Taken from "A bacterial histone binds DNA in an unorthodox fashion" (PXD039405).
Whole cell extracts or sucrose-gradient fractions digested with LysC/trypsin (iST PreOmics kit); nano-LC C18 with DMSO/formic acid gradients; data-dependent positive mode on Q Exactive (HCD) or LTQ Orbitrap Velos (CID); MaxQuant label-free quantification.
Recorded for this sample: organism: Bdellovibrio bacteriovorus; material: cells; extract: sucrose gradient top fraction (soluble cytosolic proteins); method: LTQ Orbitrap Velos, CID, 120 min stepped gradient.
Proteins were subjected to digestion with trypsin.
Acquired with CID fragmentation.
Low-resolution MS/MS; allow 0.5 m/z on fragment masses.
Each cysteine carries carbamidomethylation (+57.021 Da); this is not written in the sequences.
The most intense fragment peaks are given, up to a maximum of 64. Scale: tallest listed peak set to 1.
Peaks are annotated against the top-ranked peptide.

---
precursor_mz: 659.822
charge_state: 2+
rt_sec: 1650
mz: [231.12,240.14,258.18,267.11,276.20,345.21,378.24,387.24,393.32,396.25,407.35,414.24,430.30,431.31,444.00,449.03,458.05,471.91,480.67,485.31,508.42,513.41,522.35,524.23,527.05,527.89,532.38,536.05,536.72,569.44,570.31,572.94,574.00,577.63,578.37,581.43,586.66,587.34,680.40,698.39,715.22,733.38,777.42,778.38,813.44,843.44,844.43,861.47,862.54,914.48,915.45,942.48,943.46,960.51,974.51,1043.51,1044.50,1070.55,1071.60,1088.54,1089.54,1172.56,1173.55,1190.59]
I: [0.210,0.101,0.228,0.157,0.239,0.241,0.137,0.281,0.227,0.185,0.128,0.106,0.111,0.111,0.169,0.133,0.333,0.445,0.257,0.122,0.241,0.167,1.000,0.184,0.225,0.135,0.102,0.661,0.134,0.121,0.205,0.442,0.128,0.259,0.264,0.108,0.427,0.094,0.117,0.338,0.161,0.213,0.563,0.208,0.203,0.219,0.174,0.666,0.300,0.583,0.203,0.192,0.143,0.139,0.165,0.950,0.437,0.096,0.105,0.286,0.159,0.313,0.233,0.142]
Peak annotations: y2 +EK at 276.20, y5 +RHE at 698.39, y6 +Y at 861.47, y6++ at 431.31, y7 +L at 974.51, y8 +N at 1088.54, b2 +TE at 231.12, b3 +N at 345.21, b6 +LYR at 777.42, b7 +H at 914.48, b8 +E at 1043.51, b8++ at 522.35, b9 +E at 1172.56, y2-H2O at 258.18, y3-H2O at 387.24, y4-H2O at 524.23, y5-H2O at 680.40, y6-H2O at 843.44, y8-H2O at 1070.55, a4 at 430.30, b6 M+1 at 778.38, y6 M+1 at 862.54, b7 M+1 at 915.45, b8 M+1 at 1044.50, y8 M+1 at 1089.54, b9 M+1 at 1173.55
Plausible peptides:
- TENLYRHEEK [confident, 99%]
Theoretical neutral mass: 1317.6313 Da | Intensity explained: 52% | Bond coverage: 8 of 9 | Protein match: site-specific DNA-methyltransferase (adenine-specific) (hsdM, Q6MH61) | Position in protein: 440-449 | Taxon: Bdellovibrio bacteriovorus | Measured neutral mass: 1317.629 Da | Residues whose order the peaks leave open: T1-E2